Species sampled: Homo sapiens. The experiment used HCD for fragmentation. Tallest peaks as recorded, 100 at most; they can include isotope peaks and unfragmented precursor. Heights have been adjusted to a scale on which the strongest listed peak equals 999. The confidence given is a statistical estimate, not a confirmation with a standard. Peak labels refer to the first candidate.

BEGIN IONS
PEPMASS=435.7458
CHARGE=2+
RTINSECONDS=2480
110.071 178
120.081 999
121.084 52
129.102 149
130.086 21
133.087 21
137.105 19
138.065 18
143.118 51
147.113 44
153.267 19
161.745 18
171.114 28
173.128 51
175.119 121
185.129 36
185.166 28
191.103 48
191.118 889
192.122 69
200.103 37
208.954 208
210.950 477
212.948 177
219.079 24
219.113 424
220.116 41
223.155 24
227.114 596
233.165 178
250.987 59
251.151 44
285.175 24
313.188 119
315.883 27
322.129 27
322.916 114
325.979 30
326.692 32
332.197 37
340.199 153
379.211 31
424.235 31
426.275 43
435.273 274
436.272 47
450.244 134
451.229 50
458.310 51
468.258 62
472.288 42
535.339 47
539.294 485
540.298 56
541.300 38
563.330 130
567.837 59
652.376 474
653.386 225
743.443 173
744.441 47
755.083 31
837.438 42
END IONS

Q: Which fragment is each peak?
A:
y2 +HA 227.114
y3 +I 340.199
y4 +Q 468.258
y5 +A 539.294
y6 +L 652.376
y6 2+ 326.692
b2 +AF 219.113
b3 +L 332.197
y4-H2O 450.244
y4-NH3 451.229
a2 191.118
int(LA) 185.129
int(AQ) 200.103
int(IH-CO) 223.155
int(IH) 251.151
int(LAQ) 313.188
int(QIH) 379.211
imm H 110.071
imm F 120.081
imm F M+1 121.084
a2 M+1 192.122
b2 M+1 220.116
y5 M+1 540.298
y5 M+2 541.300

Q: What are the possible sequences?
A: AFLAQIHA (prob. 99%)

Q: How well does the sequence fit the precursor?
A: Calc. m/z 435.7452, error +1.3 ppm.

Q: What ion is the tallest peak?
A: Ion imm F is the peak at m/z 120.081: the immonium ion of phenylalanine.